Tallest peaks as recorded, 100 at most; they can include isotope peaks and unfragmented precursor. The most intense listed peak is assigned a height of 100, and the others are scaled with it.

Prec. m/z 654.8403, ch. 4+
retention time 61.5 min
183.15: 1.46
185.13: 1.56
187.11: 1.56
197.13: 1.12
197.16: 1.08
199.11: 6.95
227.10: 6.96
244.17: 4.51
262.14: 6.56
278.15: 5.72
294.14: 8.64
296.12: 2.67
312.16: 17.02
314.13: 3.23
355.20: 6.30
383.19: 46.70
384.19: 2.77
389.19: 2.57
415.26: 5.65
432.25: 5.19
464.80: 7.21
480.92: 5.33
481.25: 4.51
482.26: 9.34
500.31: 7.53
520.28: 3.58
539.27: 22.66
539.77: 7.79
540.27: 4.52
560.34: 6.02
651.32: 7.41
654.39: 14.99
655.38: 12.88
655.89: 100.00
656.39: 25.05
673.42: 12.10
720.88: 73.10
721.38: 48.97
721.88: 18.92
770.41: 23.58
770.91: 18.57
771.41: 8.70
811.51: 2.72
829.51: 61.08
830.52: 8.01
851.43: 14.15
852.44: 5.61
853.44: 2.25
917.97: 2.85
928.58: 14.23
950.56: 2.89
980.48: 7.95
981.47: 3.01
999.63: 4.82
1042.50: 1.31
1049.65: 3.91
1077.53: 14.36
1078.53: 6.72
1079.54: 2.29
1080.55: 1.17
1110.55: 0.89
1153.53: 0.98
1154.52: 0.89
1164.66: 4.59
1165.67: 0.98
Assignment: RLELRKEVEGDDVPESIMLEMK (0.90)
Share of listed intensity explained: 46%; Cleavages seen: 7 of 21; Neutral mass: 2615.332 Da
Explained peaks: y2+ 278.15 | y4+ 520.28 | y5+ 651.32 | y7+ 851.43 | y8+ 980.48 | y9+ 1077.53 | y9++ 539.27 | b12++ 720.88 | b12+++ 480.92 | b13++ 770.41 | y3-H2O+ 389.19 | b16-H2O++ 917.97 | VP internal 197.13 | PE-CO internal 199.11 | PE internal 227.10 | PES-H2O internal 296.12 | DVP internal 312.16 | PES internal 314.13 | b12+++ isotope 481.25 | b12++ isotope 721.38 | b12++ 2nd isotope 721.88 | b13++ isotope 770.91 | b13++ 2nd isotope 771.41 | y7+ isotope 852.44 | y7+ 2nd isotope 853.44 | y8+ isotope 981.47 | y9+ isotope 1078.53 | y9+ 2nd isotope 1079.54 | y9+ 3rd isotope 1080.55

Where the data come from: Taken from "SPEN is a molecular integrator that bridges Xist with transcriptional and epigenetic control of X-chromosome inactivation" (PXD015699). The sample material stems from Mus musculus. Conditions of this sample: material: nuclear extract; extract: GFP-trap immunoprecipitate. Proteins were cut into peptides with trypsin. Spectra were recorded on Q Exactive HF-X using HCD fragmentation.